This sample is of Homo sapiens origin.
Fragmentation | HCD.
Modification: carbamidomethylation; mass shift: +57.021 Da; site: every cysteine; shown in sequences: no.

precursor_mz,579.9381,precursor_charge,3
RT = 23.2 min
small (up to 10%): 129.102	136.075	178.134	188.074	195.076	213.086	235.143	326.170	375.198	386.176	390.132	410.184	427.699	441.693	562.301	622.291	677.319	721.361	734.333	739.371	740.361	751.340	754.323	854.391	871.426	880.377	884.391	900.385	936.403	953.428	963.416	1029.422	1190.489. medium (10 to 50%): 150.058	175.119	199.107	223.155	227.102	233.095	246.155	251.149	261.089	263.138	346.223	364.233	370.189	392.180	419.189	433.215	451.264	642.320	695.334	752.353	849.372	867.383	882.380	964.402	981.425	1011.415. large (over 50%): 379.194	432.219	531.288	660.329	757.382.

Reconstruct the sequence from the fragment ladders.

The precursor's neutral mass is 1736.792 Da, given m/z 579.9381 and charge 3+.

The y ladder begins at 19.018 (water plus a proton) and is read from the C-terminus:
y1 175.119: +156.101 = R
y2 246.155: +71.036 = A
y3 375.198: +129.043 = E
y4 432.219: +57.021 = G
y5 531.288: +99.069 = V
y6 660.329: +129.041 = E
y7 757.382: +97.053 = P
y8 871.426: +114.044 = N
How far from the last y ion to MH+? 866.37 = an open gap

In the b series, reading runs from the N-terminus and begins at a proton (1.007):
b2 251.149: +250.142 = possibly H + L/I
b3 364.233: +113.084 = L/I
b4 451.264: +87.031 = S
b6 695.334: +244.070 = possibly D + E, or M(+15.99) + P
b7 752.353: +57.019 = G
b8 867.383: +115.030 = D
b9 981.425: +114.042 = N

These singly charged ions give only part of the sequence: [250.142]LS[244.070]GDNPEVGEAR. L is written for L/I.

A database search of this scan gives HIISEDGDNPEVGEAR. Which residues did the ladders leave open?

250.142: HI, 250.143 by calculation
244.070: ED, 244.070 by calculation
Peptide mass: 1736.797 Da (calculated).

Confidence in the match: 0.99
Peak assignments:
175.119 → y1
246.155 → y2
375.198 → y3
432.219 → y4
531.288 → y5
660.329 → y6
757.382 → y7
379.194 → y7++
871.426 → y8
251.149 → b2
364.233 → b3
451.264 → b4
695.334 → b6
752.353 → b7
867.383 → b8
981.425 → b9
642.320 → y6-H2O
739.371 → y7-H2O
740.361 → y7-NH3
370.189 → y7-H2O++
854.391 → y8-NH3
427.699 → y8-NH3++
346.223 → b3-H2O
562.301 → b5-H2O
677.319 → b6-H2O
849.372 → b8-H2O
963.416 → b9-H2O
964.402 → b9-NH3
1190.489 → b11-NH3
223.155 → a2
953.428 → a9
199.107 → int PE-CO
227.102 → int PE
326.170 → int PEV